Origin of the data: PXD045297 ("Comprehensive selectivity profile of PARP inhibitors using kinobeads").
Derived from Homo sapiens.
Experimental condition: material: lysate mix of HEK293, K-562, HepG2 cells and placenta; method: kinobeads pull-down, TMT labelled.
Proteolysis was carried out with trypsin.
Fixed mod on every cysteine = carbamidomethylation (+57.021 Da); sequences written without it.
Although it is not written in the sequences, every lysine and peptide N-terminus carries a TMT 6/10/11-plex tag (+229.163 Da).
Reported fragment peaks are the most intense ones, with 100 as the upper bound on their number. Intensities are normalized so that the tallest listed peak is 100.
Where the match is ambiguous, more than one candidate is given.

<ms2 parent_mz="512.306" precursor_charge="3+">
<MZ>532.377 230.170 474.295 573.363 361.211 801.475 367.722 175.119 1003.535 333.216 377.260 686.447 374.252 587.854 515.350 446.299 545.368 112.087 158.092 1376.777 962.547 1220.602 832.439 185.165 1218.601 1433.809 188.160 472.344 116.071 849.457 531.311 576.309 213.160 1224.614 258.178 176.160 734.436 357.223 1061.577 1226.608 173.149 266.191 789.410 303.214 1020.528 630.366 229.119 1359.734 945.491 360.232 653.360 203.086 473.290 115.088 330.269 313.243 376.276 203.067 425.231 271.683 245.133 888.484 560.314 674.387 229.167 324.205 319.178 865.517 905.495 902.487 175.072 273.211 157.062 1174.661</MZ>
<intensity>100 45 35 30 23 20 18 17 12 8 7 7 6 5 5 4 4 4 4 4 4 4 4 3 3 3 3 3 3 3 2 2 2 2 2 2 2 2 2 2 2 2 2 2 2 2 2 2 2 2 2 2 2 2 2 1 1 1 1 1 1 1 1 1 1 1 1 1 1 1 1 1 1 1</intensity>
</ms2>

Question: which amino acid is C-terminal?
Arginine, R.

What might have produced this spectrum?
{"MLVLDSDKR": "99%"}

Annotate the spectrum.
112.087  immonium R-NH3
158.092  y1-NH3
175.072  int DS-CO
175.119  y1
185.165  int LV-CO
203.067  int DS
213.160  int LV
229.119  int LD
230.170  intact tag
258.178  y2-NH3++
324.205  y3++
333.216  a1
361.211  b1
367.722  y4++
425.231  y5++
446.299  a2
473.290  int DK
474.295  b2
515.350  y2-NH3
531.311  y7++
532.377  y2
545.368  a3
573.363  b3
587.854  y8++
686.447  b4
734.436  y4
801.475  b5
832.439  y5-NH3
849.457  y5
962.547  y6
1003.535  b7

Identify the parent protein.
Mitogen-activated protein kinase 14 (MAPK14, Q16539), residues 288 to 296.

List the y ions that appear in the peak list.
y1, y2, y3, y4, y5, y6, y7 and y8.